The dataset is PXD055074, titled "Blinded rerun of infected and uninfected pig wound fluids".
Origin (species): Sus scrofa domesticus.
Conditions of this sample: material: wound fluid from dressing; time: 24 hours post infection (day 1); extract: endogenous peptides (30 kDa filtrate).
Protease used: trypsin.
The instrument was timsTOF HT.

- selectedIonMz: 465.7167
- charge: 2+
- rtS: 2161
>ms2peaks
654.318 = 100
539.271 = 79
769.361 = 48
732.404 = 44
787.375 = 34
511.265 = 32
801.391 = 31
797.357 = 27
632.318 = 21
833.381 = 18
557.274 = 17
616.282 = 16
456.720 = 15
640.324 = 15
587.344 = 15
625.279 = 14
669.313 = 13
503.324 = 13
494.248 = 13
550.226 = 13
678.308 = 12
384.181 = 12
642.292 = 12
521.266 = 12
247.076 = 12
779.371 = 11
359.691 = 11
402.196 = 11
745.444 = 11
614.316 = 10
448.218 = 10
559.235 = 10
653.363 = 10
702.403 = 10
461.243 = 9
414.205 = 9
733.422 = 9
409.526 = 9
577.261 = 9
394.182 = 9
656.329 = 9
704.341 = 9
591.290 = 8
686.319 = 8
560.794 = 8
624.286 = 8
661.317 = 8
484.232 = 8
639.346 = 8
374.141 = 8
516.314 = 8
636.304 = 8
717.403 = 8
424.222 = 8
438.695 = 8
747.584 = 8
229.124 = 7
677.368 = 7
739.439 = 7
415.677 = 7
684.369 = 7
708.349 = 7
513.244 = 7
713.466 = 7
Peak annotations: 374.141 is b3-18 | 402.196 is int DGKT | 448.218 is int FDGK | 456.720 is prec-18^2 | 577.261 is b5 | 636.304 is y6-18 | 654.318 is y6 | 678.308 is b6 | 797.357 is b7-18 | 801.391 is y7
Sequence: EFDGKTHP [95%]
PTMs: none | Calculated monoisotopic mass: 929.4243 Da | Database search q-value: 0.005 | Precursor neutral mass: 929.419 Da